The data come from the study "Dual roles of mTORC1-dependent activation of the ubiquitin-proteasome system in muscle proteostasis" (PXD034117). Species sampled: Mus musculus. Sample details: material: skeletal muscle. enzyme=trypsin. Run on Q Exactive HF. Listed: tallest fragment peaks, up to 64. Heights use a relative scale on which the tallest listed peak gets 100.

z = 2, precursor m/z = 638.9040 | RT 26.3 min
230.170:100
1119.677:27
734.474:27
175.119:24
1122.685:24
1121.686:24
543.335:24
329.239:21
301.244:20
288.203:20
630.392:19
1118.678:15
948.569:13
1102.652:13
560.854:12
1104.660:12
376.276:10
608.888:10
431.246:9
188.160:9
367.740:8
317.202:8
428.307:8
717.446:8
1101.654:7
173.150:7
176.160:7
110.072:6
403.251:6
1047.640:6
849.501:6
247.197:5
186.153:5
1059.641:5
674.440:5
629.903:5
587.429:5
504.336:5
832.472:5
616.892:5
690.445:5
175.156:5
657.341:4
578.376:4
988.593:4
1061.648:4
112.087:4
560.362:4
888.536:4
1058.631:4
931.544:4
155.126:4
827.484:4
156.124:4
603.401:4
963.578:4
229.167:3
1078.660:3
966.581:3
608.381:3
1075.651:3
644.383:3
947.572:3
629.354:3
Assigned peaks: 175.119: y_1 +R, 734.474: y_4 +TTK(tmt), 367.740: y_4²⁺, 849.501: y_5 +D, 948.569: y_6 +V, 329.239: b_1 +(tmt)-V, 428.307: b_2 +V, 543.335: b_3 +D, 644.383: b_4 +T, 717.446: y_4-NH3, 832.472: y_5-NH3, 931.544: y_6-NH3, 301.244: a_1, 629.903: p-H2O²⁺, 630.392: p-NH3²⁺, 560.362: internal TTK(tmt), 112.087: imm. R-NH3, 230.170: cleaved tag
Suggested sequence: (tmt)-VVDTTK(tmt)R
How sure: very high, 99%
Lower-ranked matches: n/a
Formula: C50[13C]8H103N13[15N]2O16 | Mass error: +1.4 ppm | Matched intensity: 47% | Taxon: Mus musculus